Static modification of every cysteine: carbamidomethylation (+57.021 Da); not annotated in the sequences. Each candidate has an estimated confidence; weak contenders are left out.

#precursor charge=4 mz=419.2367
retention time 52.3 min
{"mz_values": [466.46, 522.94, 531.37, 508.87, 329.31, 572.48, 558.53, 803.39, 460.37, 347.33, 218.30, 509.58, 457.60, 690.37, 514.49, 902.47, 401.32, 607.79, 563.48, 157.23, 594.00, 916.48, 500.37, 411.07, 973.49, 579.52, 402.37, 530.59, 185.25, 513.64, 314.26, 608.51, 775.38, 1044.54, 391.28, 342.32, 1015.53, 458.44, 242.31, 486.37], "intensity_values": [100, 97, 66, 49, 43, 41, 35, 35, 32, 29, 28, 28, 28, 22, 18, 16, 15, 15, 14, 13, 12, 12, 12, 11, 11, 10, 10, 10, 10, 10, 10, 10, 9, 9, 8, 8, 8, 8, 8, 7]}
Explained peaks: 218.30 -> y2 +AK, 347.33 -> y3 +E, 460.37 -> y4 +I, 242.31 -> b2 +KL, 466.46 -> b8++, 1044.54 -> b9 +L, 522.94 -> b9++, 607.79 -> b11++ +VA, 486.37 -> b13+++ +IE, 531.37 -> y5 or b5, 563.48 -> b10-H2O++ or y10-H2O++, 572.48 -> y10++ or b10++
Possible peptides:
* KLTGMERDLVAIEAK (0.99)
Modifications: none
Precursor mass error: -0.3 ppm
Share of listed intensity explained: 49%
Bond coverage: 6 of 14
Species: Pogona vitticeps

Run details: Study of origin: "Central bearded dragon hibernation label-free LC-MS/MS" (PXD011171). Origin (species): Pogona vitticeps. Proteins were cut into peptides with trypsin. The peptides were measured on Orbitrap Fusion Lumos. Fragments were measured at unit resolution, so match them within 0.5 m/z.